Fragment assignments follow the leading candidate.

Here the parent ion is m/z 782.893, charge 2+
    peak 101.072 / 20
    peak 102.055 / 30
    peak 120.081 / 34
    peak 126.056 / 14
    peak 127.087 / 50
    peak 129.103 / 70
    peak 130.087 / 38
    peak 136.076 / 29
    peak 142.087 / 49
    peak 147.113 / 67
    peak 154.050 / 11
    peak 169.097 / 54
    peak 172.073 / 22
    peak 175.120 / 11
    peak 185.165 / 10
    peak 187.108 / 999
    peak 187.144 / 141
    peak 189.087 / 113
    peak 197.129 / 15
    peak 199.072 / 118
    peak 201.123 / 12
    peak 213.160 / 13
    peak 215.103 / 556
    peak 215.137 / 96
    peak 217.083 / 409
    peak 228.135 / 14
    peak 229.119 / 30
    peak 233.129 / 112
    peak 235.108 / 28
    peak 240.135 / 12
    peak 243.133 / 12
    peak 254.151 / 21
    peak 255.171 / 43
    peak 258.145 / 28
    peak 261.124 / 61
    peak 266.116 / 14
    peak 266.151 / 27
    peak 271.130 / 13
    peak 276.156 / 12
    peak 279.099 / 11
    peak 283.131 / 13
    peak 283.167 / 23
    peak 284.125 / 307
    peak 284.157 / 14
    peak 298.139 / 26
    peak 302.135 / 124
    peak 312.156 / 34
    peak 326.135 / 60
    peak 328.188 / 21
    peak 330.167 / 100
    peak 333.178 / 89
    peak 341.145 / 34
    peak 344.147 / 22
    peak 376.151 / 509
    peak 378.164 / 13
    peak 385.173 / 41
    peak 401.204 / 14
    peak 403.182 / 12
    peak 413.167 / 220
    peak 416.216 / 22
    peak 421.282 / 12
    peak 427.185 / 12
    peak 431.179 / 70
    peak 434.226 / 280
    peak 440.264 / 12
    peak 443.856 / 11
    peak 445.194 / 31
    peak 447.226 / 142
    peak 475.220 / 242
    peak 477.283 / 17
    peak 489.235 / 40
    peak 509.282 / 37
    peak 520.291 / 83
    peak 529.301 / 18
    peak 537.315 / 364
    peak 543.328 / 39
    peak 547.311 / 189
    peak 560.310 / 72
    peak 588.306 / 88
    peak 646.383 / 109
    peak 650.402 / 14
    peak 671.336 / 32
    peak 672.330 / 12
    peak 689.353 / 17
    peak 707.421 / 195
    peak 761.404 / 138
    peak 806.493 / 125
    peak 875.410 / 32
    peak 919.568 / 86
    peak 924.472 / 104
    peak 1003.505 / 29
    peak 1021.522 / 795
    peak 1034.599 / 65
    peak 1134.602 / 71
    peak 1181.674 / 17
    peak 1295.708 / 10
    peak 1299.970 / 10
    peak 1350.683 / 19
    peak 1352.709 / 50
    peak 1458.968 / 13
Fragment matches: y1 = 147.113; y2 = 276.156; y3 = 333.178; y4 = 434.226; y5 = 547.311; y6 = 646.383; y7 = 761.404; y8 = 924.472; y9 = 1021.522; y10 = 1134.602; y12 = 1350.683; b2 = 215.103; b3 = 302.135; b4 = 431.179; y1-H2O = 129.103; y1-NH3 = 130.087; y2-H2O = 258.145; y4-H2O = 416.216; y5-H2O = 529.301; y9-H2O = 1003.505; b3-H2O = 284.125; b4-H2O = 413.167; a2 = 187.108; a4 = 403.182; int VL-CO = 185.165; int LT-CO = 187.144; int SE-CO = 189.087; int LT-H2O = 197.129; int SE-H2O = 199.072; int VL = 213.160; int LT = 215.137; int SE = 217.083; int PY-CO = 233.129; int EL = 243.133; int PY = 261.124; int YD = 279.099; int SEL-H2O = 312.156; int DVL = 328.188; int SEL = 330.167; int PYD = 376.151; int YDV = 378.164; int LTGE = 401.204; int PYDV = 475.220; int LPYD = 489.235; int PYDVL = 588.306; int PYDVLT = 689.353; imm E = 102.055; imm Y = 136.076
Matches:
1. DVSELPYDVLTGEK, 0.99
Formula: C69H109N15O26; Intensity explained: 75%; Backbone bonds with an ion: 12 of 13; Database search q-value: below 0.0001; Order not shown by the fragments: D1-V2

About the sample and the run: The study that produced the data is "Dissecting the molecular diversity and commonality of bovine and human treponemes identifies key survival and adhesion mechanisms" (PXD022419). Sample conditions: material: cell pellet. Peptides were produced with trypsin as the protease. Acquisition instrument: Q Exactive.